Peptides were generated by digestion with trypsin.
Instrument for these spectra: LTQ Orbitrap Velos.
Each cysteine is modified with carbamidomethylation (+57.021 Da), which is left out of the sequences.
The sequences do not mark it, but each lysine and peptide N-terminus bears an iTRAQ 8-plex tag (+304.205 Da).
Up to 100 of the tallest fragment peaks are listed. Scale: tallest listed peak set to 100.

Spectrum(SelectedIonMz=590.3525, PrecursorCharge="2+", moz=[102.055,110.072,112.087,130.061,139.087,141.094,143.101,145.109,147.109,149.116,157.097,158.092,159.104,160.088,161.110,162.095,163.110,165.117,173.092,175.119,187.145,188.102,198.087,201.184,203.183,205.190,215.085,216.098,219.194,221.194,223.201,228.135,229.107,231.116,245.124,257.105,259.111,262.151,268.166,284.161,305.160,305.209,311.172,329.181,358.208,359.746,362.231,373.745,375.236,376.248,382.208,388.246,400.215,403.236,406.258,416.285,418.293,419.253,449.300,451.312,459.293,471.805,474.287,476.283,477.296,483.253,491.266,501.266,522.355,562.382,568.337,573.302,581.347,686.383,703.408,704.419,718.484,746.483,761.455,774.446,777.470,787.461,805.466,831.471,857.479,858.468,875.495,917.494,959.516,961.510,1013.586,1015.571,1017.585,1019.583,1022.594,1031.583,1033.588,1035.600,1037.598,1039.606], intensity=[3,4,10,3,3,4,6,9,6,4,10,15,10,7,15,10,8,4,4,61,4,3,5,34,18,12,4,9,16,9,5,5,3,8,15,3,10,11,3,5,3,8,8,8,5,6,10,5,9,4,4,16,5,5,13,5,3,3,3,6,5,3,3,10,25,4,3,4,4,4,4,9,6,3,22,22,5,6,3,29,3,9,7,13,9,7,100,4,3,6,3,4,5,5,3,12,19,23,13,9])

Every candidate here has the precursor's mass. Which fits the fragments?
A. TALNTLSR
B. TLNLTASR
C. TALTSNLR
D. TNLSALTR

It is A, TALNTLSR. Matched b and y ions stand at 10 for A, 5 for B, 5 for C and 3 for D.

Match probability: 99%
Fragment annotation: {"immonium R-NH3": 112.09, "y1-NH3": 158.09, "y1": 175.12, "y2-NH3": 245.12, "y2": 262.15, "LNT-H2O internal": 311.17, "LNT internal": 329.18, "y3-NH3": 358.21, "y3": 375.24, "ALNT internal": 400.22, "b1": 406.26, "a2": 449.30, "b2-H2O": 459.29, "y4": 476.28, "b2": 477.30, "a3": 562.38, "y5-NH3": 573.30, "prec-H2O²⁺": 581.35, "y6-NH3": 686.38, "y6": 703.41, "b4": 704.42, "y7": 774.45, "b5-H2O": 787.46, "b5": 805.47}